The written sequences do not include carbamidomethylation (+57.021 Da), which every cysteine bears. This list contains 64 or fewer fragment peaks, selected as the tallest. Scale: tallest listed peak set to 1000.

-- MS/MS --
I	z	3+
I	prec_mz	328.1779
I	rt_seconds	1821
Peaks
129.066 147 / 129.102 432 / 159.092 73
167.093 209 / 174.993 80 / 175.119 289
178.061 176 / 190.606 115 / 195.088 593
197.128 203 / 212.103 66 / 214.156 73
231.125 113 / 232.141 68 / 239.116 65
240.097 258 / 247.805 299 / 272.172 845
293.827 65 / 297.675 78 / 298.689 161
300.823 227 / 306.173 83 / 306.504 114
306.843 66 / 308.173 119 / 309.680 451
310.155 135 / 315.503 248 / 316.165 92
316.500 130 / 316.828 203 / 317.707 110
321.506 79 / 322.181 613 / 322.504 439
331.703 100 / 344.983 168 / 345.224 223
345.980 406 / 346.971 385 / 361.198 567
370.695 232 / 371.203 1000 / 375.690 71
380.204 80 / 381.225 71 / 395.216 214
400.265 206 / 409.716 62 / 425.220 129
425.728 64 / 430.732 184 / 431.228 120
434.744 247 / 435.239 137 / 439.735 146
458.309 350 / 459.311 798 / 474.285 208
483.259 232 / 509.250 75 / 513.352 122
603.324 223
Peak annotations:
y1 175.119
y2 361.198
y3 474.285
y4 603.324
y5++ 370.695
y6++ 434.744
b3 380.204
b3++ 190.606
b4 509.250
prec-NH3+++ 322.504
immonium W 159.092
Proposed peptides: {"NKHEIWR": 0.99}
Formula: C44H67N15O11 | Matched intensity: 18% | Backbone bonds with an ion: 6 of 6 | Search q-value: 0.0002

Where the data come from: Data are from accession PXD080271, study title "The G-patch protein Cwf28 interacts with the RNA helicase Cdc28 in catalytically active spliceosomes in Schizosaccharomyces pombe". The sample analysed here came from Schizosaccharomyces pombe. Recorded for this sample: strain: h- cwf28-TAP::KanMX4; genotype: Cwf28 C-terminally TAP-tagged; material: tandem affinity purification eluate from cells; treatment: bait: Cwf28-TAP; medium: YE + 5S, 32 °C; extract: tandem affinity purification, tryptic digest. The peptides come from proteins digested with trypsin. Acquisition: HCD on LTQ Orbitrap Elite.